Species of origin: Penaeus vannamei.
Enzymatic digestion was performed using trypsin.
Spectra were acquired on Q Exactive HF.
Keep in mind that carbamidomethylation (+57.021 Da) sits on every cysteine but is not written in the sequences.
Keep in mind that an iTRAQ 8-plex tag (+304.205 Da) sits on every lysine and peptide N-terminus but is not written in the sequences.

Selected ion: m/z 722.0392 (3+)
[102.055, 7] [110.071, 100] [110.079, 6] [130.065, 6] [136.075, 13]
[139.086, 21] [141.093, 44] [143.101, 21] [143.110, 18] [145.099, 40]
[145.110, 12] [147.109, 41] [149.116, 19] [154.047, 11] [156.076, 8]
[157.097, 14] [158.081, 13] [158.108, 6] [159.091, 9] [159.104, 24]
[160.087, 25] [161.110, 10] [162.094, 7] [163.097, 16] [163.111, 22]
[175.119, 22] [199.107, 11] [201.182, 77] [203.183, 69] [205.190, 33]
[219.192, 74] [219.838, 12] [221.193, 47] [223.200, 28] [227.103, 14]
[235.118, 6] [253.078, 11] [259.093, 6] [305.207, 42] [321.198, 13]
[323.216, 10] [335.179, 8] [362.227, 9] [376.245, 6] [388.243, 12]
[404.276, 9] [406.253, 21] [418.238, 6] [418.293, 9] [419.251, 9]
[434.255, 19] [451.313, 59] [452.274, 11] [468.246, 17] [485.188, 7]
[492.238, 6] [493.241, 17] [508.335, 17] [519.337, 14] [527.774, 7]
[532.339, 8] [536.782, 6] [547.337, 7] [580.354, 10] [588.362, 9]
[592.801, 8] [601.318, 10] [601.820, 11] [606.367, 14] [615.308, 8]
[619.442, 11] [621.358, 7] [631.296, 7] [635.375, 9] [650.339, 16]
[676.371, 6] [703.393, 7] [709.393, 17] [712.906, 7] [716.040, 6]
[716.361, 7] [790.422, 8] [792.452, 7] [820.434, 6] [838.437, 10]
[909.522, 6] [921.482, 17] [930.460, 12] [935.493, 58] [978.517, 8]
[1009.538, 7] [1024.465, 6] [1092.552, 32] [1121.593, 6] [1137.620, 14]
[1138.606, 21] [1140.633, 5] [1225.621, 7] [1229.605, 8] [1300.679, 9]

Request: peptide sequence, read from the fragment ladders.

In neutral form, the 3+ precursor at m/z 722.0392 has a mass of 2163.096 Da.

We read the y series from the C-terminus, starting from water plus a proton (19.018):
y1 451.313: +432.295 = K(+304.21)
y2 580.354: +129.041 = E
y3 709.393: +129.039 = E
y4 838.437: +129.044 = E
y5 935.493: +97.056 = P
The gap from the last y ion to the whole peptide (MH+) is 1228.61, which corresponds to a gap, not read here

Starting from a proton (1.007), the b series reads from the N-terminus:
b1 406.253: +405.246 = T with the terminal +304.21
b2 519.337: +113.084 = L/I
b3 606.367: +87.030 = S
b4 792.452: +186.085 = W
b5 921.482: +129.030 = E
b6 978.517: +57.035 = G
b7 1092.552: +114.035 = N
b8 1229.605: +137.053 = H

For the matched peptide, TLSWEGNHPEEEK, the calculated mass is 2163.106 Da. Telling L from I takes more than these masses.

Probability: 99%
Peak assignments: 102.06: E immonium; 110.07: H immonium; 159.09: W immonium; 305.21: tag ion; 406.25: b1; 451.31: y1; 468.25: y5++; 519.34: b2; 527.77: y6-H2O++; 536.78: y6++; 580.35: y2; 588.36: b3-H2O; 606.37: b3; 615.31: b8++; 709.39: y3; 716.04: parent-H2O+++; 716.36: parent-NH3+++; 792.45: b4; 820.43: y4-H2O; 838.44: y4; 921.48: b5; 935.49: y5; 978.52: b6; 1092.55: b7; 1225.62: y8-H2O; 1229.61: b8